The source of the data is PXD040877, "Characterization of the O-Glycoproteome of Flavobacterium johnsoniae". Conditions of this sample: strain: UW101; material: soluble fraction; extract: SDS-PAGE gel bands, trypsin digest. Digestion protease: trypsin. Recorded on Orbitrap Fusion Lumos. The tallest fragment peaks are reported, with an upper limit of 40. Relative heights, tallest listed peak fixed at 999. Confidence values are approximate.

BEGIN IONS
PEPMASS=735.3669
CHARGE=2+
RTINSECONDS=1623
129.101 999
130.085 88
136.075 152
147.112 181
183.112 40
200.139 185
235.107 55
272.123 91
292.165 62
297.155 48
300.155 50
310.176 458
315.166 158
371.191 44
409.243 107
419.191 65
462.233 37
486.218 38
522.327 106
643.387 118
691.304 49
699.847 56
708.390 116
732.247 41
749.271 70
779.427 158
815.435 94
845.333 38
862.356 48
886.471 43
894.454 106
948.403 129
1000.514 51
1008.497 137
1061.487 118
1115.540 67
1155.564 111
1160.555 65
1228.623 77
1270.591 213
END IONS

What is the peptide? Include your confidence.
AKDFNDAGELVYK [90%]

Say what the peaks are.
129.101 [y1-H2O]; 130.085 [y1-NH3]; 136.075 [immonium Y]; 147.112 [y1]; 183.112 [b2-NH3]; 200.139 [b2]; 292.165 [y2-H2O]; 297.155 [b3-H2O]; 300.155 [internal GEL]; 310.176 [y2]; 315.166 [b3]; 371.191 [internal AGEL]; 409.243 [y3]; 462.233 [b4]; 522.327 [y4]; 691.304 [b6]; 699.847 [y12++]; 708.390 [y6]; 779.427 [y7]; 894.454 [y8]; 948.403 [b9]; 1008.497 [y9]; 1061.487 [b10]; 1155.564 [y10]; 1160.555 [b11]; 1270.591 [y11]

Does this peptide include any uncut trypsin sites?
1, located after K2.